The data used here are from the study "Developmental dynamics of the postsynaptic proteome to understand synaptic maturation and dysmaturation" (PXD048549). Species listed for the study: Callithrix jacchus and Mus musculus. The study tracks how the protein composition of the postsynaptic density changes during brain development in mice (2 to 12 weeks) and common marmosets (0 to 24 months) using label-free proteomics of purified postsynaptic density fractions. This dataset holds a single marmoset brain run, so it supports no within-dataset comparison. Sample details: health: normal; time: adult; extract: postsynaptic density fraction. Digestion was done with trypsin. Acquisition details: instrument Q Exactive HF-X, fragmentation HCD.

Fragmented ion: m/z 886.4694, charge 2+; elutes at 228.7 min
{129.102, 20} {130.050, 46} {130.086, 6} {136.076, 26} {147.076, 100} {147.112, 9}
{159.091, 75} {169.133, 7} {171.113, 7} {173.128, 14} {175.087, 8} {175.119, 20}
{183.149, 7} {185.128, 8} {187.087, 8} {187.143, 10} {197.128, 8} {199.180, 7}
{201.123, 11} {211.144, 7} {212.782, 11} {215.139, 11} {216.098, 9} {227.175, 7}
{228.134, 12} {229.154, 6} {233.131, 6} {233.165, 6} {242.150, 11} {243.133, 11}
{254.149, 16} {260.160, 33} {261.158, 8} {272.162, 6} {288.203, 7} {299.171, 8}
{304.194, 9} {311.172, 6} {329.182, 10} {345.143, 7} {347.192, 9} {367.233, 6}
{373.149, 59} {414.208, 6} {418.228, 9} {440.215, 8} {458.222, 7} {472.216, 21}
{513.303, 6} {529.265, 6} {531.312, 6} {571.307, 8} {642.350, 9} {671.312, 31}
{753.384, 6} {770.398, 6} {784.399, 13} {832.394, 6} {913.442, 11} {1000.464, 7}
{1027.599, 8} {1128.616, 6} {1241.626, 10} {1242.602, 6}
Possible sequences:
1. DAWVQAIESQILASLQ 0.99
Chemical formula: C79H126N20O26 | Calculated mass: 1770.9152 Da | Matched intensity: 66% | Cleavages seen: 11 of 15 | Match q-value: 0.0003 | Neutral mass: 1770.924 Da | Termini: one end was not made by the enzyme
Matched peaks: 130.050 is y1-NH3+; 147.076 is y1+; 159.091 is immonium W; 173.128 is int. SL-CO; 185.128 is int. AI; 199.180 is int. IL-CO; 201.123 is int. SL; 216.098 is int. SQ; 227.175 is int. IL; 228.134 is int. VQ; 242.150 is y2-H2O+; 243.133 is y2-NH3+; 254.149 is int. LAS-H2O; 260.160 is y2+; 272.162 is int. LAS; 299.171 is int. VQA; 329.182 is y3-H2O+; 347.192 is y3+; 373.149 is b3+; 418.228 is y4+; 458.222 is int. IESQ; 472.216 is b4+; 513.303 is y5-H2O+; 531.312 is y5+; 671.312 is b6+; 784.399 is b7+; 913.442 is b8+; 1000.464 is b9+; 1241.626 is b11+